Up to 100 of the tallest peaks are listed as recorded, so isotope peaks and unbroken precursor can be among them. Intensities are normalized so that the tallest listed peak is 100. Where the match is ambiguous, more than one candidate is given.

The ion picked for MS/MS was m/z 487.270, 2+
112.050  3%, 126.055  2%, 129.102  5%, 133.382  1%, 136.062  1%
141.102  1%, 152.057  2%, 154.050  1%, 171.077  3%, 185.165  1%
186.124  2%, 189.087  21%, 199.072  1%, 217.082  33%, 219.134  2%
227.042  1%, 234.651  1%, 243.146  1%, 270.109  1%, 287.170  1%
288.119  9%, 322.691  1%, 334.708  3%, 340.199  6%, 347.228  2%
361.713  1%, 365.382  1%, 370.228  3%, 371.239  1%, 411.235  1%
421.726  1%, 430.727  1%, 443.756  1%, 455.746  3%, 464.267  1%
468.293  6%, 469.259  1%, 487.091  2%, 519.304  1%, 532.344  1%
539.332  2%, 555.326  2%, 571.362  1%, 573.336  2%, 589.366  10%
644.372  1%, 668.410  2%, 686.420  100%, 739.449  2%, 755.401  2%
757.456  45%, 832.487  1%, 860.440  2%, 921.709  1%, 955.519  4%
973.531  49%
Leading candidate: SEAPGGKKSL (prob. 99%)
PTMs: none
Calculated monoisotopic mass: 972.5240 Da
Share of listed intensity explained: 86%
Bond coverage: 8 of 9
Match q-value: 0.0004
Protein match: Genetic suppressor element 1 (GSE1, Q14687)
Protein's organism: Homo sapiens
Observed mass: 972.525 Da
Ion assignments: 686.420 y7+; 973.531 p+; 757.456 y8+; 217.082 b2+; 189.087 a2+; 589.366 y6+; 288.119 b3+; 468.293 int PGGKK; 340.199 int PGGK; 370.228 y8-H2O++; 334.708 y7-H2O++; 347.228 y3+; 219.134 y2+; 555.326 int PGGKKS; 739.449 y8-H2O+; 755.401 b8+; 668.410 y7-H2O+; 186.124 int GK; 532.344 y5+; 199.072 b2-H2O+; 270.109 b3-H2O+; 243.146 int GGK; 371.239 int GGKK; 443.756 y9++; 571.362 y6-H2O+; 421.726 b9++

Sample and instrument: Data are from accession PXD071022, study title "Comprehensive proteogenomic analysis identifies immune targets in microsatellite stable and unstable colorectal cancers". The sample under study is from Homo sapiens. Conditions of this sample: material: primary tumor tissue (sigmoid colon); clinical group: colon adenocarcinoma; extract: HLA class I peptides (W6/32 immunoprecipitation). Protease: none. Instrument = Orbitrap Ascend.